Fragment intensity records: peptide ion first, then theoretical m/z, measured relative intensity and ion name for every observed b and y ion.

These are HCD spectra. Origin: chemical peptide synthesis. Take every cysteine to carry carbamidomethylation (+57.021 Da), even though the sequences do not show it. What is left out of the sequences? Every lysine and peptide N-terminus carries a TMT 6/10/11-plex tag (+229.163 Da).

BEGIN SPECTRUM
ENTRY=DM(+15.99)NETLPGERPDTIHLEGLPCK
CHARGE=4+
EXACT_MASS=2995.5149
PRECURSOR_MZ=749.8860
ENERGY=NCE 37
|m/z|intensidad|asignación|
|:---|:---|:---|
|317.1832|24|y3 2+|
|345.1971|5|b1|
|376.2757|26|y1|
|492.2325|1|b2|
|536.3064|24|y2|
|606.2755|2|b3|
|633.3591|100|y3|
|651.3176|10|b15 3+|
|689.0123|2|b16 3+|
|694.8375|1|b10 2+|
|732.0264|4|b17 3+|
|735.3181|3|b4|
|746.4432|4|y4|
|800.8774|12|b12 2+|
|803.4647|13|y5|
|836.3657|5|b5|
|851.4012|19|b13 2+|
|907.9432|47|b14 2+|
|932.5073|10|y6|
|947.5063|3|y14 2+|
|949.4498|5|b6|
|976.4727|11|b15 2+|
|1024.5435|4|y16 2+|
|1045.5913|6|y7|
|1126.0468|3|b18 2+|
END SPECTRUM

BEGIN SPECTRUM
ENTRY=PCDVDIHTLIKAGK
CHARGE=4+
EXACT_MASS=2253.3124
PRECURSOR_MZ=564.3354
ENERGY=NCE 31
|m/z|intensidad|asignación|
|:---|:---|:---|
|376.2757|6|y1|
|431.2997|16|y4 2+|
|433.2972|6|y2|
|442.6272|28|y8 3+|
|480.3218|34|y9 3+|
|487.2536|1|b2|
|487.8418|28|y5 2+|
|504.3343|9|y3|
|518.6642|1|y10 3+|
|533.7631|15|b7 2+|
|544.3838|43|y6 2+|
|551.6870|9|y11 3+|
|584.2869|12|b8 2+|
|594.9077|100|y7 2+|
|602.2806|17|b3|
|608.0148|2|b12 3+|
|640.8290|2|b9 2+|
|663.4371|16|y8 2+|
|697.3710|1|b10 2+|
|719.9791|2|y9 2+|
|777.4926|2|y10 2+|
|816.3759|81|b5|
|929.4600|30|b6|
END SPECTRUM

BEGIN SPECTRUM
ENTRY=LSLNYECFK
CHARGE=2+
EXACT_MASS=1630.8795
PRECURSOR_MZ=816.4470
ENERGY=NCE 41
|m/z|intensidad|asignación|
|:---|:---|:---|
|343.2543|83|b1|
|376.2757|61|y1|
|430.2863|100|b2|
|523.3442|40|y2|
|543.3704|40|b3|
|657.4133|74|b4|
|683.3748|61|y3|
|812.4174|32|y4|
|820.4766|25|b5|
|949.5192|34|b6|
|975.4807|24|y5|
|1089.5237|24|y6|
|1109.5498|14|b7|
|1202.6077|10|y7|
|1256.6183|5|b8|
|1289.6398|22|y8|
END SPECTRUM

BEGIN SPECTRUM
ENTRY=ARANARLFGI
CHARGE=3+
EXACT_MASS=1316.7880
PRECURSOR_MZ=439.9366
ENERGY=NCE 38
|m/z|intensidad|asignación|
|:---|:---|:---|
|132.1019|100|y1|
|189.1234|95|y2|
|229.1579|50|b2 2+|
|264.6764|5|b3 2+|
|301.2073|30|b1|
|321.6979|25|b4 2+|
|336.1918|15|y3|
|357.2164|40|b5 2+|
|435.2670|25|b6 2+|
|605.3770|15|y5|
|676.4141|30|y6|
|713.4256|10|b5|
|790.4570|25|y7|
|861.4941|25|y8|
END SPECTRUM

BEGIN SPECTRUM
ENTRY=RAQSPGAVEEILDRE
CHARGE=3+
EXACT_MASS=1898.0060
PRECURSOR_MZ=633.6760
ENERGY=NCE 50
|m/z|intensidad|asignación|
|:---|:---|:---|
|148.0604|13|y1|
|193.6393|31|b1 2+|
|229.1579|7|b2 2+|
|293.1871|13|b3 2+|
|304.1616|100|y2|
|336.7032|16|b4 2+|
|385.2296|16|b5 2+|
|386.2713|29|b1|
|413.7403|73|b6 2+|
|419.1885|14|y3|
|449.2588|70|b7 2+|
|457.3084|43|b2|
|498.7930|27|b8 2+|
|532.2725|28|y4|
|563.3143|28|b9 2+|
|585.3670|11|b3|
|627.8356|9|b10 2+|
|645.3566|38|y5|
|672.3990|8|b4|
|769.4518|3|b5|
|774.3992|28|y6|
|826.4733|26|b6|
|897.5104|20|b7|
|903.4418|12|y7|
|996.5788|3|b8|
|1002.5102|5|y8|
|1125.6213|5|b9|
|1227.6216|4|y11|
END SPECTRUM

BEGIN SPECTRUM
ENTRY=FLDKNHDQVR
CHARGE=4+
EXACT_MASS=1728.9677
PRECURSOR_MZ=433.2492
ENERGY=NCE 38
|m/z|intensidad|asignación|
|:---|:---|:---|
|175.1190|52|y1|
|274.1874|17|y2|
|327.6695|36|y5 2+|
|375.8824|4|y7 3+|
|377.2386|39|b1|
|384.6910|1|y6 2+|
|402.2459|85|y3|
|405.2413|6|b6 3+|
|443.5836|16|b7 3+|
|451.9194|2|y9 3+|
|481.8074|54|b4 2+|
|486.2698|3|b8 3+|
|490.3227|54|b2|
|517.2729|99|y4|
|519.2926|9|b9 3+|
|538.8289|100|b5 2+|
|563.3199|5|y7 2+|
|605.3496|51|b3|
|607.3583|4|b6 2+|
|620.8334|7|y8 2+|
|654.3318|11|y5|
|664.8718|3|b7 2+|
|677.3754|2|y9 2+|
|768.3748|3|y6|
END SPECTRUM